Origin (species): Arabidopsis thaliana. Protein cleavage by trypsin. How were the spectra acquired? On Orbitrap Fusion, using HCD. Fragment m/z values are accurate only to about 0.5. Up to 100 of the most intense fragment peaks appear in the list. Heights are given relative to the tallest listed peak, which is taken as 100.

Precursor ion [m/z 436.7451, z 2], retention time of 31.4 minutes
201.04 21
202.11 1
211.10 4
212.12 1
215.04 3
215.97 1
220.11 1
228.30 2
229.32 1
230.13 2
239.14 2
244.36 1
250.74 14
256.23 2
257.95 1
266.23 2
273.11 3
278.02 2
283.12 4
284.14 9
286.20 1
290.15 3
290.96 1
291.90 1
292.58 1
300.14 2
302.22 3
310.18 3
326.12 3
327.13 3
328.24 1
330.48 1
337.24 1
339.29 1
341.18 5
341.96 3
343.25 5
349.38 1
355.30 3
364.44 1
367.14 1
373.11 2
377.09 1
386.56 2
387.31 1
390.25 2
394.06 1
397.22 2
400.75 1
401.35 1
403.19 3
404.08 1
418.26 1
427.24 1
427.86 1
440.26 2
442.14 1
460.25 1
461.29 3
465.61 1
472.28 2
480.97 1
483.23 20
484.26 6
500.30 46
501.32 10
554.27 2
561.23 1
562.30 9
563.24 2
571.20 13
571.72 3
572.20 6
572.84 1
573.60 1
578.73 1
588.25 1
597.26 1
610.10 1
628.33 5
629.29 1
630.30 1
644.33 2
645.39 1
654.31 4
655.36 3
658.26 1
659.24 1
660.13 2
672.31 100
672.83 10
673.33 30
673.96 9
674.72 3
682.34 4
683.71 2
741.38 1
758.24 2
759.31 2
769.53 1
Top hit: TVTAPLDR
Posterior probability: 0.99
Formula: C37H65N11O13
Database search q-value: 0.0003
Annotation:
mz,ion
201.04,b2
250.74,y4^2
273.11,y2-17
284.14,b3-18
290.15,y2
302.22,b3
355.30,b4-18
403.19,y3
483.23,y4-17
484.26,y4-17+i
500.30,y4
501.32,y4+i
554.27,y5-17
571.20,y5
654.31,y6-18
672.31,y6